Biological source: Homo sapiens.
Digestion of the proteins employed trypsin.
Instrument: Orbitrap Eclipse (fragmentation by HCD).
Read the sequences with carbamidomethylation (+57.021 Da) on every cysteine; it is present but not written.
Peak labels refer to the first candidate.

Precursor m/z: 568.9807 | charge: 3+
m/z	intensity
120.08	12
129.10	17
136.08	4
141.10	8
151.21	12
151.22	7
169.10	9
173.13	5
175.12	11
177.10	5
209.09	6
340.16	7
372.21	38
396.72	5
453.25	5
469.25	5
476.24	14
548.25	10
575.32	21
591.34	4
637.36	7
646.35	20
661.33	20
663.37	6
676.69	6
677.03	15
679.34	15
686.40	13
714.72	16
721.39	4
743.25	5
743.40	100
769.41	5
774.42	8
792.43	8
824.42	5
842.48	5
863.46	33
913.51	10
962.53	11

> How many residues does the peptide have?
Residues: 17.

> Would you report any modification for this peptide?
No.

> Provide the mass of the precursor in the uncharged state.
1703.920 Da, obtained as 3 × (m/z − 1.00728).

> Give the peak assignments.
175.12	y1
476.24	y4
575.32	y5
646.35	y6
743.40	y7
372.21	y7²⁺
842.48	y8
913.51	y9
679.34	b7
792.43	b8
863.46	b9
962.53	b10
209.09	b2-H2O
548.25	b6-H2O
661.33	b7-H2O
774.42	b8-H2O
141.10	internal PA-CO
169.10	internal PA
340.16	internal PGGQ
453.25	internal PGGQL

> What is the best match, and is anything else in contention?
EPPGGQLLAVPAVSVDR
Match probability: 99%

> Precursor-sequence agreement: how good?
m/z (calc) = 568.9808; error = -0.2 ppm.

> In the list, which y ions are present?
y1, y4, y5, y6, y7, y8 and y9.